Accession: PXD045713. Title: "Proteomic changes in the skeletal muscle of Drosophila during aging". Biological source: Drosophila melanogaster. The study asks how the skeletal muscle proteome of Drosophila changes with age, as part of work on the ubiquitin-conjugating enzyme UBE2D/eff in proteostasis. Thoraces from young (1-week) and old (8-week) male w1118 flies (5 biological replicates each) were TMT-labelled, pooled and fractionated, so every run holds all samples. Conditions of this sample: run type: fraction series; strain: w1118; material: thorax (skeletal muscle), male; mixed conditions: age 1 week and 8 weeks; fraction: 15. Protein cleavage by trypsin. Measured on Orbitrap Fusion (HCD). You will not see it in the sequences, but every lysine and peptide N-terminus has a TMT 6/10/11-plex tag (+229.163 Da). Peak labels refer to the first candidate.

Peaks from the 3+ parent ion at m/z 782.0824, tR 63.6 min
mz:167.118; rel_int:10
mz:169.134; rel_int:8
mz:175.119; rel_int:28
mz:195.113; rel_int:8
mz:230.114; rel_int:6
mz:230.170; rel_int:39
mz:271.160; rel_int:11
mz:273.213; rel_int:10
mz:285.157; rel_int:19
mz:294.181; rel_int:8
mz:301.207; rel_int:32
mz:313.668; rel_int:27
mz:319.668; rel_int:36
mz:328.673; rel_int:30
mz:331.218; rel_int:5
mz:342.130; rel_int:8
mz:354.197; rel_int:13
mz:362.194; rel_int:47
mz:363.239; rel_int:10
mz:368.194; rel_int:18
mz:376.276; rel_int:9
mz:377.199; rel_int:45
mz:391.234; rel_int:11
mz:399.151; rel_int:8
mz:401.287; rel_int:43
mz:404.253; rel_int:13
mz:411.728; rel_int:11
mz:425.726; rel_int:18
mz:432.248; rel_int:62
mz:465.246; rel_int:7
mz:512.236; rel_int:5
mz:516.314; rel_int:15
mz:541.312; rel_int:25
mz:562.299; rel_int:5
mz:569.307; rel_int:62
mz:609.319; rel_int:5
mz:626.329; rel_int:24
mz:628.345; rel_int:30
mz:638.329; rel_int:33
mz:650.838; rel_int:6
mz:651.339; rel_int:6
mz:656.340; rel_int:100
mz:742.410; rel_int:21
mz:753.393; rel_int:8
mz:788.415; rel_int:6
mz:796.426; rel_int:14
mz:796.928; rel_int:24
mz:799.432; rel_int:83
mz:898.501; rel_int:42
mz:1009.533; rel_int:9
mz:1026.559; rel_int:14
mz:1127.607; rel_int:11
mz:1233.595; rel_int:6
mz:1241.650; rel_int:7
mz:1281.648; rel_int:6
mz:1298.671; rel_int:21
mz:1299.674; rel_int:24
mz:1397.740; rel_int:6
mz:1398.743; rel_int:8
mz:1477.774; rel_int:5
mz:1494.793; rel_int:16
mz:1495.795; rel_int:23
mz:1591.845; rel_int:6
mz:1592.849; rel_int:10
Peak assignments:
ion	m/z
y(1)	175.12
y(3)	401.29
y(4)	516.31
y(6)	742.41
y(7)	799.43
y(8)	898.50
y(9)	1026.56
y(10)	1127.61
y(11)	1241.65
y(12)	1298.67
y(13)	1397.74
y(14)	1494.79
y(15)	1591.85
y(15)²⁺	796.43
b(1)	301.21
b(2)	432.25
b(3)	569.31
b(3)²⁺	285.16
b(4)	656.34
b(4)²⁺	328.67
b(5)	753.39
b(5)²⁺	377.20
b(6)²⁺	425.73
b(10)²⁺	609.32
y(9)-NH3	1009.53
y(12)-NH3	1281.65
y(14)-NH3	1477.77
b(4)-H2O	638.33
b(4)-H2O²⁺	319.67
b(5)-H2O²⁺	368.19
b(7)-H2O²⁺	465.25
b(11)-H2O²⁺	650.84
a(1)	273.21
a(2)	404.25
a(3)	541.31
a(4)	628.35
int. PP-CO	167.12
int. PP	195.11
int. TQ	230.11
int. PPV	294.18
int. PED	342.13
int. PPPV	391.23
int. GPED	399.15
int. PPPVGN	562.30
whole tag	230.17
b(11)-H2O²⁺ iso1	651.34
y(15)²⁺ iso1	796.93
y(12) iso1	1299.67
y(13) iso1	1398.74
y(14) iso1	1495.80
y(15) iso1	1592.85
Rank 1: AMHSPPPVGNTQVGPEDLIR
Confidence: firm, 99%
Mods: only the fixed ones
Molecular formula: C99[13C]4H167N28[15N]O31S
Calculated mass: 2343.2208 Da
Mass error: +1.9 ppm
Explained intensity: 86%
Backbone bonds with an ion: 17 of 19
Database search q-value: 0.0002
From protein: Rhea, isoform B (rhea, Q9VSL8)
Residues: 2168-2187
Order taken from the database: P15-E16